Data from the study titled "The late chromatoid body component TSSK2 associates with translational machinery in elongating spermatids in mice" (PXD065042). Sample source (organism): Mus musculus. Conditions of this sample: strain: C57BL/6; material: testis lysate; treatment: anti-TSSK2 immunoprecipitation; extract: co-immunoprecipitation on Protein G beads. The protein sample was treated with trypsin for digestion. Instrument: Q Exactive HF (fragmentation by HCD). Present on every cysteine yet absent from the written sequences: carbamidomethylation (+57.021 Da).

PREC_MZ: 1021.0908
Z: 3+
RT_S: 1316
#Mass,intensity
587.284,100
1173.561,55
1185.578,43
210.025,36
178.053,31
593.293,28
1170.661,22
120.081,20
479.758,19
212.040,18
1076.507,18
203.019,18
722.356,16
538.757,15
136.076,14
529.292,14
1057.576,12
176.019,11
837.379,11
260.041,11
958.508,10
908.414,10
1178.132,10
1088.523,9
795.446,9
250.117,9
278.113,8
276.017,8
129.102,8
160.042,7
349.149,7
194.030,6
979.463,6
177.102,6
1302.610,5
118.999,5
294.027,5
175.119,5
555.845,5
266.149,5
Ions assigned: 175.119 -> y1, 722.356 -> y7, 837.379 -> y8, 908.414 -> y9, 979.463 -> y10, 1076.507 -> y11, 538.757 -> y11^2, 1173.561 -> y12, 587.284 -> y12^2, 1302.610 -> y13, 278.113 -> b2, 349.149 -> b3, 250.117 -> a2, 266.149 -> int(PPA), 120.081 -> imm F, 136.076 -> imm Y
Match: NYAGEEEEEGSGSSEGFEPPAADGQFSGAR
Assignment confidence: probable, 90%
PTMs: none
Theoretical neutral mass: 3060.2493 Da
Share of listed intensity explained: 46%
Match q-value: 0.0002
Source protein: Y-box-binding protein 3 (Ybx3, Q9JKB3)
Location: 183-212
Residues the ladder does not order: N1-Y2, G4-F17, G24-A29